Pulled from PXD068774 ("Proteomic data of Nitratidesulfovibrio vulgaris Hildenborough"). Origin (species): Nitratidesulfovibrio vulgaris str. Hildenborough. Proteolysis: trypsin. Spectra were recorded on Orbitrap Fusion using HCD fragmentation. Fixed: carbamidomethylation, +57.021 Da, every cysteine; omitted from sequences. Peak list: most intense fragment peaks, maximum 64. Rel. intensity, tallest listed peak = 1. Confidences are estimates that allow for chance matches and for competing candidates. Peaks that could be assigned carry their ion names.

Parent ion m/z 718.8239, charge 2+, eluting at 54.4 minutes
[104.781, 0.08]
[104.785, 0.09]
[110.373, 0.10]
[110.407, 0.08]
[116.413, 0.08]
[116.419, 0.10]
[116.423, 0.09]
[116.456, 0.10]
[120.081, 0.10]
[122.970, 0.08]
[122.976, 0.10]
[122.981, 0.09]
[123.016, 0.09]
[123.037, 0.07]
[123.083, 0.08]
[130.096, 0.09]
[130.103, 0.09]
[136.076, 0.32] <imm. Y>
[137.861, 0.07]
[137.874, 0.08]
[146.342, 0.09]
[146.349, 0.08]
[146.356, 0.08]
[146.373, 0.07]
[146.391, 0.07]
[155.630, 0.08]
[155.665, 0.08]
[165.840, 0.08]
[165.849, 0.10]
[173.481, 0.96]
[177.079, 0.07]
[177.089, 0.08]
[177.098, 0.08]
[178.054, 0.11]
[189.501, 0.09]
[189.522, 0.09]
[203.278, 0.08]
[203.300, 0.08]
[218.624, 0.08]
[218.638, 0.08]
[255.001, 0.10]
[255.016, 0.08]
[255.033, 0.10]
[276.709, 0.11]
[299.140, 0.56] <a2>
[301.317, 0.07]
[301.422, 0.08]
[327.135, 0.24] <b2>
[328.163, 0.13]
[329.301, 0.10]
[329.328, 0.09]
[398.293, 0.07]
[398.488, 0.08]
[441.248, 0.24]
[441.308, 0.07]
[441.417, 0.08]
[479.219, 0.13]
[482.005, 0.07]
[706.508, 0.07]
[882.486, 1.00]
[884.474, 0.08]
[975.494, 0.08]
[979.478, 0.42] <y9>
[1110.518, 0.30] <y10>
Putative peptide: YYMPAEGDSYLK (60%)
Observed mass: 1435.633 Da